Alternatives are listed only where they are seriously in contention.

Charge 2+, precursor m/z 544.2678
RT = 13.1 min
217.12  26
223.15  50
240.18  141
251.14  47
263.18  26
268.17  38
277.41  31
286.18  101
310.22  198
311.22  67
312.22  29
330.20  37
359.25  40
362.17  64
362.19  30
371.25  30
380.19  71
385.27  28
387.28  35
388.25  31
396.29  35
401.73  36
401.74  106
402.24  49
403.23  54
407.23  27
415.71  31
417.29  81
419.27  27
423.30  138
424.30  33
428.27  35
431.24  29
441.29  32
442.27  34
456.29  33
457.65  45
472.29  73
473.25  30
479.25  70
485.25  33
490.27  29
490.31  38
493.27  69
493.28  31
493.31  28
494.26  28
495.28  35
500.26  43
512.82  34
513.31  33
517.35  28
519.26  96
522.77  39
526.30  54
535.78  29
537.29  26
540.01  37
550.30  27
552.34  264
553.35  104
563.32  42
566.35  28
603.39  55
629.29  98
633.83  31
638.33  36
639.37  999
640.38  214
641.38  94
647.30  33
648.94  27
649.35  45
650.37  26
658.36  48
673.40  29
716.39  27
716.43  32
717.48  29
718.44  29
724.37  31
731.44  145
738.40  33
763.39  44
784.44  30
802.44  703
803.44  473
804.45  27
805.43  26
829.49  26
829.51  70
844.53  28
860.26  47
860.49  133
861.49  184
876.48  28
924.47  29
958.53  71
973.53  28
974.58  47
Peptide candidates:
1. EGVYSEIYK | 0.99
Modifications: none
Molecular formula: C50H74N10O17
Calculated monoisotopic mass: 1086.5233 Da
Precursor mass error: -2.1 ppm
Cleavages seen: 6 of 8
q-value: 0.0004
Source protein: Sterol 24-C-methyltransferase ERG6 (ERG6, P25087)
Position in protein: 204-212
Species: Saccharomyces cerevisiae
Neutral mass: 1086.521 Da
Residues the ladder does not order: G2-V3, Y8-K9
Fragment ions: b(3)-18 268.17; b(3) 286.18; y(2) 310.22; y(6)^2 401.74; y(3) 423.30; y(3) iso1 424.30; b(4)-18 431.24; b(5)-17 519.26; y(4) 552.34; y(4) iso1 553.35; y(5) 639.37; y(5) iso1 640.38; b(6)-18 647.30; y(6)-18 784.44; y(6) 802.44; y(6) iso1 803.44; y(8) 958.53

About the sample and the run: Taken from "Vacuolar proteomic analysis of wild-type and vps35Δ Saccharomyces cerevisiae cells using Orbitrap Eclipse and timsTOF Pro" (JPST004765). Taxonomy: Saccharomyces cerevisiae. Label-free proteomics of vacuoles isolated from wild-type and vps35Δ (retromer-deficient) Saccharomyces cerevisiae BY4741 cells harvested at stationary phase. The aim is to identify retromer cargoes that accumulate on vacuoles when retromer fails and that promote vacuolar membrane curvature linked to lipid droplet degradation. Sample details: strain: BY4741; material: isolated vacuoles; genotype: wild type; time: stationary phase. Cleaved with trypsin. Fragment masses are of low resolution, good to about 0.5 m/z.